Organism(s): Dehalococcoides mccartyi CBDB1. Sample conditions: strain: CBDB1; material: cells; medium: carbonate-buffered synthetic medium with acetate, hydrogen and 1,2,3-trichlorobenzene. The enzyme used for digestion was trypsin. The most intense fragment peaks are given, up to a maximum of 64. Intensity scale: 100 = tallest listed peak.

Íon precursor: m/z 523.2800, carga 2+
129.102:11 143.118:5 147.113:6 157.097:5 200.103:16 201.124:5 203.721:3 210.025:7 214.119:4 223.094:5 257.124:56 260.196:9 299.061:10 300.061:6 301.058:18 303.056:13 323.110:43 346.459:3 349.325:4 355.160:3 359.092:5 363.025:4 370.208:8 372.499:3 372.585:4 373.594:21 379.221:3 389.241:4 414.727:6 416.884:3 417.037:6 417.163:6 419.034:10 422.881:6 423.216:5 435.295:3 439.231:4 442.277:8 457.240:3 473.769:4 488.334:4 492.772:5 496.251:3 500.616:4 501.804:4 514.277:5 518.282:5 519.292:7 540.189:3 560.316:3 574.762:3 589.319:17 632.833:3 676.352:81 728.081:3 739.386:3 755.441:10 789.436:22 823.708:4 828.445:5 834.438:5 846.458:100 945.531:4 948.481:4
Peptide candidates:
1) [+43.0058]-GVGLSAEELK 85%
Modifications: carbamylation on the N-terminus; Monoisotopic mass: 1044.5451 Da; Precursor error: +0.3 ppm; Explained intensity: 58%; Bond coverage: 9 of 9; Species: Dehalococcoides mccartyi; Neutral mass: 1044.545 Da
Explained peaks:
y1-H2O 129.102
y1 147.113
VG internal 157.097
b2 200.103
LS internal 201.124
b3 257.124
y2 260.196
b4 370.208
y3 389.241
y8-H2O^2+ 414.727
SAEE internal 417.163
b5-H2O 439.231
b5 457.240
prec-H2O^2+ 514.277
y4 518.282
y5 589.319
y6 676.352
y7 789.436
y8-H2O 828.445
y8 846.458
y9 945.531